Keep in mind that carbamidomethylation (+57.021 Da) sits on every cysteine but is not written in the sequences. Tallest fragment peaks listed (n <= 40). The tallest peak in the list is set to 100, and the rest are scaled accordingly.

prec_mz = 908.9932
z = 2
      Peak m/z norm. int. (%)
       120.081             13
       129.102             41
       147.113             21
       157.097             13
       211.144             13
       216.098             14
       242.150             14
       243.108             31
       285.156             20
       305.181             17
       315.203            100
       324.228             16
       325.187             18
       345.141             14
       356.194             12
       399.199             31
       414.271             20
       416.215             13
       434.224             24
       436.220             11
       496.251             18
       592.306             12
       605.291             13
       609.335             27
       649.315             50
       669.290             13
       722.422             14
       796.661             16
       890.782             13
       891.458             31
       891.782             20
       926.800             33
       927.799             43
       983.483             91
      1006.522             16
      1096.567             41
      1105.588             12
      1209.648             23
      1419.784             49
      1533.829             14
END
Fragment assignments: 120.081 = F immonium | 129.102 = y1-H2O | 147.113 = y1 | 315.203 = y3 | 324.228 = internal-PLL | 325.187 = internal-NPL | 414.271 = y4 | 983.483 = y9 | 1096.567 = y10 | 1209.648 = y11 | 1419.784 = y13 | 1533.829 = y14
Candidates, best first:
  [Acetyl]-IQNPLLIGYFSDVPAK - 0.99
Mods: acetylation on the N-terminus
Mass error: -2.9 ppm
Intensity explained: 45%
Precursor neutral mass: 1815.972 Da
Order taken from the database: I1-Q2, P4-L5, G8-D12, P14-A15

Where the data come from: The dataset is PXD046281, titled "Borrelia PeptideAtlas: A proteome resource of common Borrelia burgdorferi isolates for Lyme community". Origin (species): Borreliella burgdorferi. Recorded for this sample: run type: fraction series; strain: B31-5A4; extract: total proteome, high pH reversed-phase fractionation; fraction: fraction 10.